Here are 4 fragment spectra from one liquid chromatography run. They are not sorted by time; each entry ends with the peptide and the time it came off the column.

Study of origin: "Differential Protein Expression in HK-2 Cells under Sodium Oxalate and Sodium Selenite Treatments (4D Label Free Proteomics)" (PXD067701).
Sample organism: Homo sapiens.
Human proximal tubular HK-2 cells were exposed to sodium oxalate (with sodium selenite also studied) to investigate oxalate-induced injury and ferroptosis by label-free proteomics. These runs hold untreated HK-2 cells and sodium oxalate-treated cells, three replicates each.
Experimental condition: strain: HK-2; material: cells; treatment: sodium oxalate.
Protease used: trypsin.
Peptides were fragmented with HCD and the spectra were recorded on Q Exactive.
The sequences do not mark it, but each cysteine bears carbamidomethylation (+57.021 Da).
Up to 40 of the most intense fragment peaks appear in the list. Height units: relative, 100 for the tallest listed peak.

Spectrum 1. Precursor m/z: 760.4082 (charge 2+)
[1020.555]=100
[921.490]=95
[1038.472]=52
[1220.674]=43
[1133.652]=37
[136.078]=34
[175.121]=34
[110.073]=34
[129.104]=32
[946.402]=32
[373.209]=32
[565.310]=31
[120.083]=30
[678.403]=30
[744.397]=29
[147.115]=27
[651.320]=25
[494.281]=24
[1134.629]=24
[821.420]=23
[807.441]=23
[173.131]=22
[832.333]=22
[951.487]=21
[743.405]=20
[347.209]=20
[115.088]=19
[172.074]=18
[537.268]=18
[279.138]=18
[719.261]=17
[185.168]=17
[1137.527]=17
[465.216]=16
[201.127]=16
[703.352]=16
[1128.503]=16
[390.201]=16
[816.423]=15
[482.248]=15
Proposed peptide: GNQSLVNELAFTAR
Reliability: 99%
What each peak is:
- y1, 175.121
- y3, 347.209
- y4, 494.281
- y5, 565.310
- y6, 678.403
- y7, 807.441
- y8, 921.490
- y9, 1020.555
- y10, 1133.652
- y11, 1220.674
- b2, 172.074
- b5-H2O, 482.248
- internal SL-CO, 173.131
- internal SL, 201.127
- imm F, 120.083
tR = 68.1 min

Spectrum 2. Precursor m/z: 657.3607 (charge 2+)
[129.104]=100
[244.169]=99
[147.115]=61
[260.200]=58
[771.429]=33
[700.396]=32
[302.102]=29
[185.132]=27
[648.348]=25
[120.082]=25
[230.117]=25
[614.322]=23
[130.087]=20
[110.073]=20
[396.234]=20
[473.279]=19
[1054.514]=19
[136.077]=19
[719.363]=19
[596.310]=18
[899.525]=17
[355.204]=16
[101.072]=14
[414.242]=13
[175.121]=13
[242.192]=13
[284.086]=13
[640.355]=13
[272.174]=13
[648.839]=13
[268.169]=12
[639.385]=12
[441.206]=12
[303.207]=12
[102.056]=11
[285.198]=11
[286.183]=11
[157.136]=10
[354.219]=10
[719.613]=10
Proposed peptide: EGDLKAPEVDIK
Reliability: 99%
What each peak is:
- y1, 147.115
- y2, 260.200
- y6, 700.396
- y7, 771.429
- y8, 899.525
- b3, 302.102
- b6, 614.322
- b10, 1054.514
- y1-H2O, 129.104
- y1-NH3, 130.087
- b6-H2O, 596.310
- a1, 102.056
- prec-H2O++, 648.348
- prec-NH3++, 648.839
- internal GDLK, 414.242
- internal PEVD, 441.206
tR = 24.1 min

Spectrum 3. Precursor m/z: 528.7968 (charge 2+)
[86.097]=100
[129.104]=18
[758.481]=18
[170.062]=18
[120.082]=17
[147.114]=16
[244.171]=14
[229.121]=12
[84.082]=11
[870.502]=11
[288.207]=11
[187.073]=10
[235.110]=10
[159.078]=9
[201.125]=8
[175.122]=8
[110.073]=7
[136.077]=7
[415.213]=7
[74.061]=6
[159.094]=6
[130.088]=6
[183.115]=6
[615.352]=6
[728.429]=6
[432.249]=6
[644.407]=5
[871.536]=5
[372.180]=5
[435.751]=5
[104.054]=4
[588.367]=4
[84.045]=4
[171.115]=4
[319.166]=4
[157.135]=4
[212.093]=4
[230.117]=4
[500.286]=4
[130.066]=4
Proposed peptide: WPELVIGDK
Reliability: 99%
What each peak is:
- y1, 147.114
- y3, 319.166
- y4, 432.249
- y6, 644.407
- y8, 870.502
- y8++, 435.751
- y1-H2O, 129.104
- y1-NH3, 130.088
- imm E-H2O, 84.045
- imm K-NH3, 84.082
- imm L/I, 86.097
- imm W, 159.094
tR = 68.3 min

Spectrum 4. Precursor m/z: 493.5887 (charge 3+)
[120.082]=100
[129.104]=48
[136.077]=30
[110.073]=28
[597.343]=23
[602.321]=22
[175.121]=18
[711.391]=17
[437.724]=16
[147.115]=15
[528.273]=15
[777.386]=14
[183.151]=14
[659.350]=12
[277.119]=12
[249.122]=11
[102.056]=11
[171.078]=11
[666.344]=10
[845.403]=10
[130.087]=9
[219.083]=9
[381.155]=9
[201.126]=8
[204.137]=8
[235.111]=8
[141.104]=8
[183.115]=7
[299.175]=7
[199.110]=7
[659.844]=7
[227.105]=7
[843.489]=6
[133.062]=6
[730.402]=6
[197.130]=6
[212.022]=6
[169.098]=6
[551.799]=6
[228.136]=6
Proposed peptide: FDNCVLKPATEGK
Reliability: 99%
What each peak is:
- y1, 147.115
- y2, 204.137
- y6, 602.321
- y7, 730.402
- y8, 843.489
- y10++, 551.799
- y12++, 666.344
- y1-H2O, 129.104
- y1-NH3, 130.087
- a2, 235.111
- imm E, 102.056
- imm F, 120.082
tR = 20.2 min